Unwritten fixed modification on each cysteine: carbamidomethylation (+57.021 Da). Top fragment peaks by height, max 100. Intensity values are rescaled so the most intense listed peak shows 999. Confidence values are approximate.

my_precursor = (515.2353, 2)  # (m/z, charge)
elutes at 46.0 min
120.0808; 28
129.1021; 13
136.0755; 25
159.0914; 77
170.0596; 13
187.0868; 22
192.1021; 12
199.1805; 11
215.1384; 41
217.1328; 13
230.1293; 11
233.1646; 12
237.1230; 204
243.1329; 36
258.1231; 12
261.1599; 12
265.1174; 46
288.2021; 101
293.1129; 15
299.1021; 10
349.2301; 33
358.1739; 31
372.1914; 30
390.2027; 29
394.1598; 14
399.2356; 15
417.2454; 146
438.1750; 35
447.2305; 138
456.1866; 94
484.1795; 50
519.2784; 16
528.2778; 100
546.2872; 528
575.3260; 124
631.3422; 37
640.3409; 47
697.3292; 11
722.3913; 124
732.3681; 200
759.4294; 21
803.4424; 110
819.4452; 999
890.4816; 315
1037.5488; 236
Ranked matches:
1. [-17.0265]-QDAWEELR - 99%
PTMs: cyclisation to pyroglutamate on the N-terminus; Chemical formula: C45H64N12O16; Calculated mass: 1028.4563 Da; Mass error: -0.3 ppm; From protein: 30S ribosomal protein 3, chloroplastic (CHLRE_02g083950v5, A8I8A3); Residues: 239-246; Species: Chlamydomonas reinhardtii; Order taken from the database: Q1-A3, L7-R8
Fragment assignments: 546.29 -> y4, 732.37 -> y5, 417.25 -> y3, 288.20 -> y2, 528.28 -> y4-H2O, 456.19 -> a4, 159.09 -> imm. W, 484.18 -> b4, 358.17 -> y5-NH3(2+), 399.24 -> y3-H2O
Likely also present: TYEIFAPFKGTGGR/3 at m/z 515.27, with 265.12 -> b2, 394.16 -> b3, 447.23 -> y5, 575.33 -> y6, 722.39 -> y7, 819.45 -> y8, 890.48 -> y9, 1037.55 -> y10

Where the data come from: Organism: Chlamydomonas reinhardtii. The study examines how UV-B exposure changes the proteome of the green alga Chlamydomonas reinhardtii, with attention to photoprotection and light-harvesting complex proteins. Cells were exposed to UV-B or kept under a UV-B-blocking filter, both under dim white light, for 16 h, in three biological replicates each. Recorded for this sample: material: cells, membrane-enriched pellet; treatment: control (UV-B blocked); time: 16 h; medium: High Salt Medium. Proteins were proteolysed with trypsin. Spectra were acquired on Q Exactive HF.